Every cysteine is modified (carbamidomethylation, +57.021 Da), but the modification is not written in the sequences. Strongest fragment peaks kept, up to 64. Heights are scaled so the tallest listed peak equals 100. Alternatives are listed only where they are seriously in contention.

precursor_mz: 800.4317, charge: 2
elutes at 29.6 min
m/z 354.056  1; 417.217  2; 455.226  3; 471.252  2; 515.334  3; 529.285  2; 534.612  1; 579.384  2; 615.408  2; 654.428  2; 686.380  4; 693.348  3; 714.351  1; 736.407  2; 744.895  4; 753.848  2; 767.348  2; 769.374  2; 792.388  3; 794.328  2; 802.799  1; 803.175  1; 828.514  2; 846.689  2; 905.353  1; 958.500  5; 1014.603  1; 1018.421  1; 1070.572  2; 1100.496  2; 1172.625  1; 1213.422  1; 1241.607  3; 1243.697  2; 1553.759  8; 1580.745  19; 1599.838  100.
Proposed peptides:
1. LDKNDADTLVGVIAR	90%
Molecular formula: C68H118N20O24 | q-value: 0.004 | Species: Periconia digitata | Precursor neutral mass: 1598.849 Da
Peak assignments: y5 515.334, y8 828.514, y10 1014.603, y13++ 686.380, b4 471.252

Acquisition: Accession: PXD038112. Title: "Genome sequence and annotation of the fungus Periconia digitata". Sample species: Periconia digitata. Recorded for this sample: strain: Y3 (CNCM I-4278); material: mycelium. The protease used was trypsin. Spectra from timsTOF Pro.